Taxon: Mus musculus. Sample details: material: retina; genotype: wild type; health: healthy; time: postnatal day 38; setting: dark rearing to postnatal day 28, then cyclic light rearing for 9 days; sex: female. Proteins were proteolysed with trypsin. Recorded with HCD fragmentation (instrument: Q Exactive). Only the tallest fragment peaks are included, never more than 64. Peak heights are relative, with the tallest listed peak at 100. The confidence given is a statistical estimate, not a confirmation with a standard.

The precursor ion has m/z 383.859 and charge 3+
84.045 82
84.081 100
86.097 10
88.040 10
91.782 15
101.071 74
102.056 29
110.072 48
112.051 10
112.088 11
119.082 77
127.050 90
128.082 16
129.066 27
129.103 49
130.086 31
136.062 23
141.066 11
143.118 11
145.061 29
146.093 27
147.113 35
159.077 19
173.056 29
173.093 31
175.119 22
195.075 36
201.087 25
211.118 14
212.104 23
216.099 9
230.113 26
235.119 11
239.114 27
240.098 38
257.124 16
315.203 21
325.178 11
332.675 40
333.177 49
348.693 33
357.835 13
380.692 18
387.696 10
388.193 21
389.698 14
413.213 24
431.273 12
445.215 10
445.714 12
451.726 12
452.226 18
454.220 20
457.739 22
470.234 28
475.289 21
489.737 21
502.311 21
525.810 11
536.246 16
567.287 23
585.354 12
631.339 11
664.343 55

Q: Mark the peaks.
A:
y1 147.11
y3 333.18
y4 470.23
y5 567.29
y6 664.34
y6^2 332.68
b2 230.11
y1-18 129.10
y1-17 130.09
y4-18 452.23
y7-18^2 387.70
y7-17^2 388.19
y8-18^2 451.73
b2-18 212.10
immonium E-18 84.05
immonium K-17 84.08
immonium Q 101.07
immonium E 102.06
immonium H 110.07

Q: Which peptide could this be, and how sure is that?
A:
  TQQQPPHGEK (prob. 0.99)

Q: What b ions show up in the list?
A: b2.

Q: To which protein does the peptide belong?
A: Valine--tRNA ligase (Vars1, Q9Z1Q9), residues 253 to 262.